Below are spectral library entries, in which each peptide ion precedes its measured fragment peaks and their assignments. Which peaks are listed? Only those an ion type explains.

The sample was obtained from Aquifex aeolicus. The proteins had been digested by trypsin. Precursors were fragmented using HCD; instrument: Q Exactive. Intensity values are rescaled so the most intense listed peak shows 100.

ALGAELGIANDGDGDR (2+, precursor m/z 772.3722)
157.133  29 <a2>
242.149  33 <b3>
284.197  73 <int(LGI)>
519.217  43 <y5>
748.285  29 <y7>
819.325  80 <y8>
932.401  34 <y9>
989.427  100 <y10>
1102.516  58 <y11>
1359.625  30 <y14>
Probability: 0.99

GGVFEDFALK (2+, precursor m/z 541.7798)
186.123  5 <a3>
214.118  24 <b3>
219.150  14 <int(VF-CO)>
247.143  4 <int(VF)>
249.124  10 <int(FE-CO)>
260.198  18 <y2>
263.105  4 <int(DF)>
277.118  9 <int(FE)>
331.234  9 <y3>
334.138  8 <int(DFA)>
374.134  4 <int(FED-H2O)>
392.146  10 <int(FED)>
435.224  9 <y7²⁺>
463.182  7 <int(EDFA)>
478.304  19 <y4>
593.327  30 <y5>
704.360  7 <y6-H2O>
722.372  54 <y6>
869.440  100 <y7>
Probability: 0.99

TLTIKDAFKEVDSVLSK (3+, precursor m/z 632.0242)
187.108  5 <int(SV)>
187.144  100 <a2>
197.128  6 <b2-H2O>
201.123  7 <int(LS)>
215.103  5 <int(VD)>
215.139  28 <b2>
229.118  4 <int(EV)>
234.144  19 <y2>
298.176  8 <b3-H2O>
316.186  9 <b3>
347.227  6 <y3>
458.259  7 <int(TIKD)>
462.237  4 <int(KDAF)>
533.330  8 <y5>
560.644  6 <y15³⁺>
560.978  7 <y15³⁺ iso1>
598.336  4 <y16³⁺>
598.673  6 <y16³⁺ iso1>
611.834  4 <y11²⁺>
626.018  10 <parent-H2O³⁺>
648.359  17 <y6>
669.353  5 <y12²⁺>
733.397  13 <y13²⁺>
743.432  6 <b7>
747.425  17 <y7>
789.941  10 <y14²⁺>
831.459  7 <y15-H2O²⁺>
840.463  45 <y15²⁺>
876.462  19 <y8>
1004.564  7 <y9>
1222.674  4 <y11>
Probability: 0.99